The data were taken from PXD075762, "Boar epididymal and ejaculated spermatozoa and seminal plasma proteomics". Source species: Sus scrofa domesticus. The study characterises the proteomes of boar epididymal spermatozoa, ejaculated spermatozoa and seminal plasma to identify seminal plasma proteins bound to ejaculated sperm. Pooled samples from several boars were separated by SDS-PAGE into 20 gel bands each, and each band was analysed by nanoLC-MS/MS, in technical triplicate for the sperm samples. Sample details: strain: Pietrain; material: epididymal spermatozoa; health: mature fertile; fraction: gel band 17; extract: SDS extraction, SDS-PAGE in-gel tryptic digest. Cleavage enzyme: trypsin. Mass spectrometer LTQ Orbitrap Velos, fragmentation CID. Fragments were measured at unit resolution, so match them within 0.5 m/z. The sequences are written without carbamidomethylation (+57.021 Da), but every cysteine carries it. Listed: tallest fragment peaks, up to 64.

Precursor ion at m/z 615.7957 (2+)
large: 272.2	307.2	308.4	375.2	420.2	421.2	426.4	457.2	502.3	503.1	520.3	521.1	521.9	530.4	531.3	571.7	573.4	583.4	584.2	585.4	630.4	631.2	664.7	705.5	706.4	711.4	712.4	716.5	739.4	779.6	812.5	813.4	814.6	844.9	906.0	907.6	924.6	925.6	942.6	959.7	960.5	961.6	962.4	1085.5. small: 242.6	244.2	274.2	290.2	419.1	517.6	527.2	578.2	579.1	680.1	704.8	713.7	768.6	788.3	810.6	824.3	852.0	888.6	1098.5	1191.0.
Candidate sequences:
  GDVFTQYICK | near certain, 99%
Explained intensity: 30%
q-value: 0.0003
Neutral mass: 1229.577 Da
Marked peaks:
307.2 → y2
420.2 → y3
583.4 → y4
711.4 → y5
812.5 → y6
959.7 → y7
272.2 → b3
419.1 → b4
520.3 → b5
924.6 → b8
290.2 → y2-NH3
502.3 → b5-H2O
907.6 → b8-NH3
244.2 → a3
960.5 → y7 13C